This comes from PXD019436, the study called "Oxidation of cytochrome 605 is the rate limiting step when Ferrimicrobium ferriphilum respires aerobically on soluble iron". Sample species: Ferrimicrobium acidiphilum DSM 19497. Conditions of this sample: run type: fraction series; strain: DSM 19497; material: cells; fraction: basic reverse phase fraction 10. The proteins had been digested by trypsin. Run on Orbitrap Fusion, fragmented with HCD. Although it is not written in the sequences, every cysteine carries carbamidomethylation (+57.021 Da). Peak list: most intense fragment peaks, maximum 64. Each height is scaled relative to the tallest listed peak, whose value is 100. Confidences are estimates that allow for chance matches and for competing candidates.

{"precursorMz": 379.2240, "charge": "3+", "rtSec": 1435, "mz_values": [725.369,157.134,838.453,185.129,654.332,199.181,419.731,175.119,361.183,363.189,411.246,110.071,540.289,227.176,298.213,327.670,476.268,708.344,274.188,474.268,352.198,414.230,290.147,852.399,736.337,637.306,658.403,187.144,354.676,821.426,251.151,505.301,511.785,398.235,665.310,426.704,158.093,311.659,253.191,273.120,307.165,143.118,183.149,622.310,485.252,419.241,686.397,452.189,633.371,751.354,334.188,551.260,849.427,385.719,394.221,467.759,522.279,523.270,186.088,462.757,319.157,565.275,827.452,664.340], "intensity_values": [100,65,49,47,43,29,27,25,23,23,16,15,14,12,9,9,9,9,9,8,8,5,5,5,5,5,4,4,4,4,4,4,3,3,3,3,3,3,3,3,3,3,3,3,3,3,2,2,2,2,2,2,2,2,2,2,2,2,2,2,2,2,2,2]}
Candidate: IALLANEHVR
How sure: near certain, 99%
Molecular formula: C50H86N16O14; Calculated monoisotopic mass: 1134.6509 Da; Precursor error: -0.7 ppm; Cleavages seen: 8 of 9; Order not shown by the fragments: I1-A2
Fragment assignments: [(175.119, "y1"), (274.188, "y2"), (411.246, "y3"), (540.289, "y4"), (654.332, "y5"), (327.670, "y5 2+"), (725.369, "y6"), (363.189, "y6 2+"), (838.453, "y7"), (419.731, "y7 2+"), (476.268, "y8 2+"), (185.129, "b2"), (298.213, "b3"), (158.093, "y1-NH3"), (394.221, "y3-NH3"), (522.279, "y4-H2O"), (637.306, "y5-NH3"), (319.157, "y5-NH3 2+"), (708.344, "y6-NH3"), (354.676, "y6-NH3 2+"), (821.426, "y7-NH3"), (467.759, "y8-NH3 2+"), (157.134, "a2"), (186.088, "int(AN)"), (199.181, "int(LL-CO)"), (227.176, "int(LL)"), (452.189, "int(ANEH)"), (110.071, "immonium H")]
Likely interfering peptide: TLHPAIHGPILADR [z=4] - y2 290.147, b3 352.198, y3 361.183, y4 474.268, b6 633.371, b8 827.452